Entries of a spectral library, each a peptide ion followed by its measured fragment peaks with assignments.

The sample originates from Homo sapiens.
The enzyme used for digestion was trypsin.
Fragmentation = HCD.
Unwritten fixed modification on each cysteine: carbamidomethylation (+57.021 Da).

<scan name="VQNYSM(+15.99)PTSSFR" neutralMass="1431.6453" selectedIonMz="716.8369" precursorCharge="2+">
<masses>117.103 136.077 175.120 183.114 194.083 200.141 211.109 226.084 228.136 243.111 250.120 278.116 322.188 325.152 327.205 342.179 347.137 365.148 389.148 406.175 409.223 434.170 458.172 460.222 476.182 477.249 494.174 496.255 505.246 541.212 597.303 605.209 626.297 626.792 658.294 667.312 676.329 677.337 684.838 694.357 699.313 708.323 721.303 739.314 777.395 779.363 841.393 846.417 864.428 910.407 928.427 942.422 1027.493 1091.488 1105.482 1124.510 1141.536 1188.514 1205.535 1219.505 1252.553 1280.566 1316.568 1344.562</masses>
<heights>191 54 48 23 53 53 235 31 660 69 117 68 36 62 28 278 29 30 37 35 62 21 44 31 27 65 27 95 44 23 32 29 49 50 111 41 38 45 74 999 42 21 31 29 100 24 181 21 337 21 463 45 195 194 48 53 516 55 512 22 23 32 26 76</heights>
<ion>"" "imm(Y)" "y1" "" "" "a2" "b2-NH3" "" "b2" "QN internal" "NY-CO internal" "NY internal" "y2" "b3-NH3" "" "b3" "NYS-H2O internal" "NYS internal" "" "QNY internal" "y3" "" "" "" "" "a4" "" "y4" "b4" "" "y5" "" "" "" "y11-H2O²⁺" "" "" "y6-NH3" "parent-CH4SO²⁺" "y6" "" "parent-NH3²⁺" "b6-H2O" "b6" "y7-CH4SO" "" "y7" "" "y8-CH4SO" "y8-H2O" "y8" "" "y9-CH4SO" "y9" "" "" "y10-CH4SO" "y10-NH3" "y10" "" "" "" "y11-NH3" ""</ion>
</scan>
Estimated probability: 0.99

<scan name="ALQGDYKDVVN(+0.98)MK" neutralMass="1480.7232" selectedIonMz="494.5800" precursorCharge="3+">
<masses>110.072 120.081 129.103 130.087 136.076 143.119 147.113 157.134 173.130 175.120 185.129 185.166 187.145 201.125 207.113 231.115 233.167 234.146 235.146 242.152 246.183 272.173 278.154 283.146 296.162 313.189 367.201 369.228 386.696 392.202 393.181 476.291 479.984 485.285 486.272 492.258 499.259 584.790 585.288 591.328 606.335 622.328 623.340 631.808 639.818 640.309 640.804 649.309 675.343 677.367 679.312 690.284 705.362 706.349 723.387 724.390 728.316 730.390 751.371 752.365 772.385 789.353 887.448 1003.457</masses>
<heights>194 358 747 241 548 88 465 999 49 271 284 116 104 98 362 79 81 92 76 81 124 180 609 112 88 83 82 78 251 79 204 107 116 90 270 97 166 70 158 89 92 76 91 82 95 347 426 149 73 144 129 90 167 236 98 126 74 95 90 174 208 76 89 121</heights>
<ion>"" "" "y1-H2O" "y1-NH3" "imm(Y)" "" "y1" "a2" "" "" "b2" "" "" "" "" "" "" "" "" "LQ internal" "" "" "y2" "" "y5²⁺" "b3" "" "" "" "" "y3" "" "" "" "" "y4" "y8²⁺" "" "y10²⁺" "y5" "" "" "" "" "" "y11-H2O²⁺" "y11-NH3²⁺" "y11²⁺" "" "" "" "" "" "y6" "" "" "" "" "" "" "" "" "" ""</ion>
</scan>
Estimated probability: 0.90

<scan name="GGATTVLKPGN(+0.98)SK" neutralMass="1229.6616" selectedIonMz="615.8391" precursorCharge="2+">
<masses>118.595 129.103 130.087 141.066 147.113 147.304 155.083 158.821 163.274 171.115 173.093 185.091 186.088 187.195 205.488 213.993 216.135 223.108 234.145 240.137 240.796 241.129 242.113 242.187 255.021 269.125 284.012 284.163 287.136 335.134 339.957 352.163 357.143 357.969 368.193 370.173 370.999 375.157 398.206 406.204 411.967 434.205 451.233 469.244 485.236 502.264 503.249 538.010 564.316 613.330 631.342 674.990 744.426 843.496 868.647 944.545 945.536 997.540 1038.881 1239.584</masses>
<heights>24 336 69 86 44 27 28 30 26 30 26 45 150 31 34 82 86 39 572 40 31 53 55 75 45 136 40 45 88 58 48 159 44 46 43 171 56 58 65 50 59 75 164 189 242 173 999 42 66 75 304 48 432 181 45 179 47 68 48 54</heights>
<ion>"" "y1-H2O" "y1-NH3" "" "y1" "" "PG internal" "" "" "" "AT internal" "" "b3" "" "" "" "y2-H2O" "" "y2" "" "" "" "" "LK internal" "" "b4-H2O" "" "" "b4" "" "" "" "PGN(+0.98)S internal" "" "" "b5-H2O" "" "" "KPGN(+0.98) internal" "" "" "" "" "b6-H2O" "y5-H2O" "" "y5" "" "" "y6-H2O" "y6" "" "y7" "y8" "" "y9" "" "b11" "" ""</ion>
</scan>
Estimated probability: 0.99

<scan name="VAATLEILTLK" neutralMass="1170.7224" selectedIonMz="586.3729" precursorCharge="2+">
<masses>110.072 120.082 129.103 130.087 136.077 143.119 145.098 147.114 157.135 159.093 171.114 173.094 173.130 175.121 185.130 187.146 197.130 199.182 215.141 216.100 226.120 227.177 242.152 243.134 244.131 244.167 260.199 268.168 310.213 325.190 339.206 343.201 356.220 357.218 361.248 415.222 439.257 457.269 474.332 487.254 492.316 527.832 528.327 552.344 577.366 611.347 634.326 698.442 716.460 724.425 747.409 759.437 786.387 818.449 829.548 830.457 831.456 885.457 930.593 943.553 983.621 1001.631 1054.660 1072.671</masses>
<heights>61 210 142 73 97 659 50 149 71 68 999 115 50 72 69 104 152 245 118 85 71 170 359 65 47 139 107 70 60 97 70 66 54 48 236 80 83 59 172 76 102 105 88 58 52 59 133 63 480 98 105 71 49 166 434 75 82 51 438 178 97 698 56 322</heights>
<ion>"" "" "y1-H2O" "y1-NH3" "" "a2" "AT-CO internal" "y1" "" "" "b2" "AT internal" "" "" "" "TL-CO internal" "TL-H2O internal" "IL-CO internal" "TL internal" "" "AAT-H2O internal" "IL internal" "b3" "LE internal" "AAT internal" "" "y2" "" "" "b4-H2O" "" "b4" "LEI internal" "AATL internal" "y3" "ATLE internal" "" "TLEI internal" "y4" "" "y9-H2O²⁺" "y10-H2O²⁺" "y10-NH3²⁺" "" "parent-H2O²⁺" "" "" "" "y6" "" "" "" "" "" "y7" "" "" "" "y8" "" "y9-H2O" "y9" "y10-H2O" "y10"</ion>
</scan>
Estimated probability: 0.99